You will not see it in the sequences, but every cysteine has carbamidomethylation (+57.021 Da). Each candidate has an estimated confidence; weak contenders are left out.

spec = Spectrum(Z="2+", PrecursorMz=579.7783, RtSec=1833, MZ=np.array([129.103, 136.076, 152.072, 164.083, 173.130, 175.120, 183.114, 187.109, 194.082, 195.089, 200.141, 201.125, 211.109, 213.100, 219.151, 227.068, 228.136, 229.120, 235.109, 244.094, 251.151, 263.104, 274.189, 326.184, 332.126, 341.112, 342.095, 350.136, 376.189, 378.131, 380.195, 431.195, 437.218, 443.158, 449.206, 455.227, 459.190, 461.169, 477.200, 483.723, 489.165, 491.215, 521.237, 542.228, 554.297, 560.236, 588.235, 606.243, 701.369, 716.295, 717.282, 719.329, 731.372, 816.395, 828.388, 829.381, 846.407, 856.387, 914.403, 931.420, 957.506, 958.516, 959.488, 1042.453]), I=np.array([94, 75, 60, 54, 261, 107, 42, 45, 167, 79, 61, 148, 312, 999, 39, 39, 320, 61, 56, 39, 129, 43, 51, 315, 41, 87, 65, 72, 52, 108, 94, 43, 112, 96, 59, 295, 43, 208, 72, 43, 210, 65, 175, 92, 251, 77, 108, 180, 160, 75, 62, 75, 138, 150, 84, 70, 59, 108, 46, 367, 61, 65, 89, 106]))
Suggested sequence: VQDDFVEIHG
P(correct): 99%
Lower-ranked matches: none
Elemental formula: C51H75N13O18; Protein: Alpha-crystallin A chain (CRYAA, P02489); Protein's organism: Homo sapiens; Cleavage: one end was not made by the enzyme; Order taken from the database: V1-Q2, H9-G10
Fragment ions: y2-H2O+ = 195.089, a2+ = 200.141, int VE-CO = 201.125, b2-NH3+ = 211.109, y2+ = 213.100, b2+ = 228.136, int VE = 229.120, int DF-CO = 235.109, int QD = 244.094, int IH = 251.151, int DF = 263.104, y3+ = 326.184, int FVE = 376.189, int DDF = 378.131, int EIH = 380.195, y4-H2O+ = 437.218, y4+ = 455.227, int DDFV = 477.200, int DFVE = 491.215, y9-H2O++ = 521.237, y5+ = 554.297, b5-NH3+ = 588.235, y6+ = 701.369, y7+ = 816.395, y8+ = 931.420, y9-NH3+ = 1042.453

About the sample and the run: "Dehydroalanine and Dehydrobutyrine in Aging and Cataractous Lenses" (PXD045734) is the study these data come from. Origin (species): Homo sapiens. Sample details: material: lens fiber cells; extract: urea-insoluble fraction. Protease: trypsin. Instrument = Q Exactive; fragmentation = HCD.